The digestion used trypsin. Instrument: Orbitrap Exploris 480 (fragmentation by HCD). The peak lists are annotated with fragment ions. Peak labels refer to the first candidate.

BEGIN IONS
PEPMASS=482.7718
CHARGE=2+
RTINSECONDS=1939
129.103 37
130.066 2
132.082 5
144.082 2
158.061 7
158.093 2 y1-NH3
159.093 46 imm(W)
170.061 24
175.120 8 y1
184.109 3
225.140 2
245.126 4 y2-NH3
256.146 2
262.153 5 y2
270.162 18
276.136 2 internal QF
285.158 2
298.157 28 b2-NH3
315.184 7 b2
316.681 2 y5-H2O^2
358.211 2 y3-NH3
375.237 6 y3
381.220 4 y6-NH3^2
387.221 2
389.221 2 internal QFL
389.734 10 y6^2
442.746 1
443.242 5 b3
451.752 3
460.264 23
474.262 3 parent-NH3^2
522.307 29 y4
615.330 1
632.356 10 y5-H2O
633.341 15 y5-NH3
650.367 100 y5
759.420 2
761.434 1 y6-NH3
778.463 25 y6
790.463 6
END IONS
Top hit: WKQFLSR
Confidence in the match: confident, 99%
Modifications: none
Elemental formula: C46H69N13O10
Mass error: +0.0 ppm
Share of listed intensity explained: 69%
Backbone bonds with an ion: 6 of 6
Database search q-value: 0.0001
Observed mass: 963.529 Da
Order taken from the database: none